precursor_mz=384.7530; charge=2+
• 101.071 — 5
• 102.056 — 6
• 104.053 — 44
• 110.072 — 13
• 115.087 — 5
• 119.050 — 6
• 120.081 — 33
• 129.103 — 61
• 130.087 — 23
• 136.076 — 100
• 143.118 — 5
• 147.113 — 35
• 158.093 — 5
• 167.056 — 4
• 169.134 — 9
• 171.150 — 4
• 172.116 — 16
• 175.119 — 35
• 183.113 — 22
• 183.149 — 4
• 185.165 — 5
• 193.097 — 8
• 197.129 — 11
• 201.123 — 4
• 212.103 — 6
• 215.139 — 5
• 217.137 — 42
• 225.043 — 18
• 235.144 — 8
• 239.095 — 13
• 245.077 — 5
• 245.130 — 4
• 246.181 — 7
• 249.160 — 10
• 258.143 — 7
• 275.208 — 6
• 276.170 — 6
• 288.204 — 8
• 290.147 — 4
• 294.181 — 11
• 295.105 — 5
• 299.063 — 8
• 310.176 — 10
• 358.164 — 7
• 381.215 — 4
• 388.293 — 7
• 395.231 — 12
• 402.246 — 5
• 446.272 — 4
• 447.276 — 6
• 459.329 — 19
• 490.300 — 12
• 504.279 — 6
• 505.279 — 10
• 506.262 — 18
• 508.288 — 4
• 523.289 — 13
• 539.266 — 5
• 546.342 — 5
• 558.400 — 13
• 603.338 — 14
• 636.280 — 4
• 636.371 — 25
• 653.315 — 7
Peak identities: immonium Q at 101.071, y1-H2O at 129.103, y1-NH3 at 130.087, y1 at 147.113, a2 at 183.113, b2-H2O at 193.097, y2 at 275.208, b3 at 310.176, b4 at 381.215, y3 at 388.293, y4 at 459.329, y5 at 558.400
Candidate: (-17.03)-QVVALKK
Match confidence: 0.99
Calculated monoisotopic mass: 767.4905 Da | Mass error: +1.2 ppm | Intensity explained: 25% | Backbone bonds with an ion: 5 of 6 | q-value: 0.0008 | From protein: Mitogen-activated protein kinase (Tb10.70.2070, Q38B88) | Position in protein: 37-43 | Organism: Trypanosoma brucei | Neutral mass: 767.491 Da | Stretches of unproven order: Q1-V2

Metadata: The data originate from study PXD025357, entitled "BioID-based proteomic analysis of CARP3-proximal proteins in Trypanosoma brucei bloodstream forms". Organism of origin: Trypanosoma brucei. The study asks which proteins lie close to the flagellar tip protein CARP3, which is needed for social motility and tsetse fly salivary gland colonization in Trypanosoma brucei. Conditions of this sample: material: cells; time: bloodstream form. Proteins were proteolysed with trypsin. What were the spectra measured on? Q Exactive. Where isotope peaks gave a fragment's charge, it was converted to its singly charged m/z.